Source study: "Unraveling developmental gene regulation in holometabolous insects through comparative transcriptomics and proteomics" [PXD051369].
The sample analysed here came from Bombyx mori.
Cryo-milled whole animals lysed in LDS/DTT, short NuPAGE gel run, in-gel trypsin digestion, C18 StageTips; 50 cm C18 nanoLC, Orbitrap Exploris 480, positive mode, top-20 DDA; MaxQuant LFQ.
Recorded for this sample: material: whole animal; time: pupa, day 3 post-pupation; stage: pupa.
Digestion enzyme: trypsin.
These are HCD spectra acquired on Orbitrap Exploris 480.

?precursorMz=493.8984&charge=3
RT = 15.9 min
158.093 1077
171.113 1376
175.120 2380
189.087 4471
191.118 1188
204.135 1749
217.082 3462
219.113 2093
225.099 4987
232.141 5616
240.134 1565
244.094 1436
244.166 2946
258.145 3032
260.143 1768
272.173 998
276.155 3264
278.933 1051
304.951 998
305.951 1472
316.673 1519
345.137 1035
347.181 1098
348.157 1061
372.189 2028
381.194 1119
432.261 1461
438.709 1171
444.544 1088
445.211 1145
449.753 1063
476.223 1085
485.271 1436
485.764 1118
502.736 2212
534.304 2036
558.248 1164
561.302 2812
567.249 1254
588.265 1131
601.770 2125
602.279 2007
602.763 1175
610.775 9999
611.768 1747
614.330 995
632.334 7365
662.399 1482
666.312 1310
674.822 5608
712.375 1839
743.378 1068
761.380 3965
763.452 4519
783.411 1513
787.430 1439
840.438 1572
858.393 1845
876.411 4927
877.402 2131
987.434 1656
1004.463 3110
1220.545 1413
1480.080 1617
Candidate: MKSEQDEAEREK - 99%
Mods: none
Elemental formula: C58H98N18O25S
Monoisotopic mass: 1478.6671 Da
Share of listed intensity explained: 57%
Bond coverage: 10 of 11
Neutral mass: 1478.673 Da
Peak labels: 610.78 y10^2, 632.33 y5, 674.82 y11^2, 876.41 y7, 189.09 int SE-CO, 761.38 y6, 217.08 int SE, 276.16 y2, 1004.46 y8, 258.15 y2-H2O, 561.30 y4, 502.74 y8^2, 601.77 y10-H2O^2, 372.19 y6-H2O^2, 858.39 y7-H2O, 260.14 b2, 987.43 y8-NH3, 316.67 y5^2, 432.26 y3, 244.09 int QD, 1220.55 y10, 666.31 y11-NH3^2, 567.25 y9^2, 602.76 b10^2, 438.71 y7^2, 558.25 y9-H2O^2, 381.19 y6^2, 347.18 b3, 476.22 b4, 743.38 y6-H2O, 614.33 y5-H2O